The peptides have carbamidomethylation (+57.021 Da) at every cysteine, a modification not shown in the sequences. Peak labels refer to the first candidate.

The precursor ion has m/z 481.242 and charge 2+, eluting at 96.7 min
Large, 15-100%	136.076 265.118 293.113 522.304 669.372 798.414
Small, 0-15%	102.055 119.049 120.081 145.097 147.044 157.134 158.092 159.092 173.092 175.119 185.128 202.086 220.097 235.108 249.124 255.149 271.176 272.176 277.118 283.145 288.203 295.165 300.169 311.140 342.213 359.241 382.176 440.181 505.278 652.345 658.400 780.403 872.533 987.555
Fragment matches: y1 = 175.119 | y2 = 288.203 | y3 = 359.241 | y4 = 522.304 | y5 = 669.372 | y6 = 798.414 | b2 = 293.113 | b3 = 440.181 | y1-NH3 = 158.092 | y2-NH3 = 271.176 | y3-NH3 = 342.213 | y4-NH3 = 505.278 | y5-NH3 = 652.345 | y6-H2O = 780.403 | a2 = 265.118 | int. AL-CO = 157.134 | int. AL = 185.128 | int. YA = 235.108 | int. EF-CO = 249.124 | int. EF = 277.118 | int. FY-CO = 283.145 | int. FY = 311.140 | int. FYA = 382.176 | imm E = 102.055 | imm F = 120.081 | imm Y = 136.076
Proposed sequence: YEFYALR
Match confidence: 99%
Other contenders: none
Modified residues: none
Monoisotopic mass: 960.4705 Da
Intensity explained: 90%
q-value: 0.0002
Species: Saccharomyces cerevisiae
Observed mass: 960.469 Da

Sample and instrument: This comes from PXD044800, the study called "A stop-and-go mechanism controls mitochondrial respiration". The sample analysed here came from Saccharomyces cerevisiae. The study asks how assembly of respiratory complex IV and ATP synthase (complex V) is coordinated in yeast mitochondria, identifying the protein Mra1 as a brake on complex IV assembly. Mitochondria from wild-type and knockout yeast were analysed by complexome profiling (blue-native gel slices) and by differential label-free proteomics of triplicate mitochondrial preparations. Proteins were subjected to digestion with trypsin. Instrument: Orbitrap Exploris 480.